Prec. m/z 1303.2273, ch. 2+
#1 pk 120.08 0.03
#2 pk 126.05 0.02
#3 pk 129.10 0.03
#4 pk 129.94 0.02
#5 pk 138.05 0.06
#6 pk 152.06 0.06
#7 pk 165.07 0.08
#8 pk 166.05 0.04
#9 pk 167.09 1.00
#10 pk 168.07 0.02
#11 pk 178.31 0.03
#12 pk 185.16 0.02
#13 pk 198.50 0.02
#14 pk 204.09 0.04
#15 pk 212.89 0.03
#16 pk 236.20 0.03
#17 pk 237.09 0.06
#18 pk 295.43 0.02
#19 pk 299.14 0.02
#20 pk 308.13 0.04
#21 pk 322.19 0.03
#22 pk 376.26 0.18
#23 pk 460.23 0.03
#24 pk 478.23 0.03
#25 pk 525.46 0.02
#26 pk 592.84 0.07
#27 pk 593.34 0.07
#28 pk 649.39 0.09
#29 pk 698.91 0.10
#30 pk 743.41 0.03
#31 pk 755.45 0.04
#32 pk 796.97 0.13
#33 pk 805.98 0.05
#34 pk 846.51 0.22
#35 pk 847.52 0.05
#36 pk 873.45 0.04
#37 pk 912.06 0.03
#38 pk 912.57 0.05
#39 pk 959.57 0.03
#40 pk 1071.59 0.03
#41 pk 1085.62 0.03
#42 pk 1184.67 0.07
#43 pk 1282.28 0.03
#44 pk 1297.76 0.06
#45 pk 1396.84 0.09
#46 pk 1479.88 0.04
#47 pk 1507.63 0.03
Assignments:
m/z 166.05: y1+
m/z 237.09: y2+
m/z 308.13: y3+
m/z 478.23: y5+
m/z 743.41: b6+
m/z 1085.62: b10+
m/z 1184.67: b11+
m/z 1297.76: b12+
m/z 1396.84: b13+
Call: IPQLYQSGVVVLVLTVLSSMGLAAM(ox)
ID confidence: 0.90
Could also be: none
Mods: oxidation on M25 | Elemental formula: C118H201N27O34S2 | Explained intensity: 13% | Source protein: Succinate dehydrogenase cytochrome b560 subunit, mitochondrial (SDHC, Q99643) | Location: 145-169 | Measured neutral mass: 2604.440 Da

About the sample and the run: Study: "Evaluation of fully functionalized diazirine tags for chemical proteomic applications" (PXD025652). The sample under study is from Homo sapiens. Digestion protease: trypsin. MS/MS on Orbitrap Fusion Lumos, fragmentation by HCD.